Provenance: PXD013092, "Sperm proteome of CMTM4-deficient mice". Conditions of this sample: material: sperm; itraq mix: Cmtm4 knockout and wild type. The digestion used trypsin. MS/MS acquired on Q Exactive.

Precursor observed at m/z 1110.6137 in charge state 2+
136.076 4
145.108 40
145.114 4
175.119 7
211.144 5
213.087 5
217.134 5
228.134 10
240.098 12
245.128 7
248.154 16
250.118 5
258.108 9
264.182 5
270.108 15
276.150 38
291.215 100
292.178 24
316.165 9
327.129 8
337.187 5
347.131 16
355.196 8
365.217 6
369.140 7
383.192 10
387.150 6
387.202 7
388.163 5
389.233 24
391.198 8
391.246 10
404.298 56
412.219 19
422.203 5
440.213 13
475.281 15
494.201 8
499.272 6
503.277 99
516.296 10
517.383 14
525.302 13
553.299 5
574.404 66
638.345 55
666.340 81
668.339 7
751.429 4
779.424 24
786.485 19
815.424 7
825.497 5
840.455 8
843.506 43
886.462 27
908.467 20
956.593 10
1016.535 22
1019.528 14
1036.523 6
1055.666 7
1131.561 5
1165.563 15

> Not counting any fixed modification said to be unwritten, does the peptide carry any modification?
Yes, this peptide carries an iTRAQ 4-plex tag on the N-terminus and an iTRAQ 4-plex tag on K17.

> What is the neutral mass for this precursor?
2219.213 Da, obtained as 2 × (m/z − 1.00728).

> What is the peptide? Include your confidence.
  (+144.10)-MLNYIEQEVIGPDGLIK(+144.10)	0.99

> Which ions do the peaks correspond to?
mz,ion
291.215,y1 +K(+144.10)
404.298,y2 +I
517.383,y3 +L
574.404,y4 +G
786.485,y6 +PD
843.506,y7 +G
956.593,y8 +I
1055.666,y9 +V
276.150,b1 +(+144.10)-M
389.233,b2 +L
503.277,b3 +N
666.340,b4 +Y
779.424,b5 +I
908.467,b6 +E
1036.523,b7 +Q
1165.563,b8 +E
825.497,y7-18
248.154,a1
475.281,a3
638.345,a4
751.429,a5
213.087,int. PD
228.134,int. LN
240.098,int. EQ-18
258.108,int. EQ
270.108,int. GPD
327.129,int. GPDG
369.140,int. EQE-18
383.192,int. IGPD
387.150,int. EQE
391.198,int. LNY
136.076,immonium Y
145.108,cleaved tag

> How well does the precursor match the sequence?
Taking 1110.6130 as the calculated m/z, the error equals +0.6 ppm.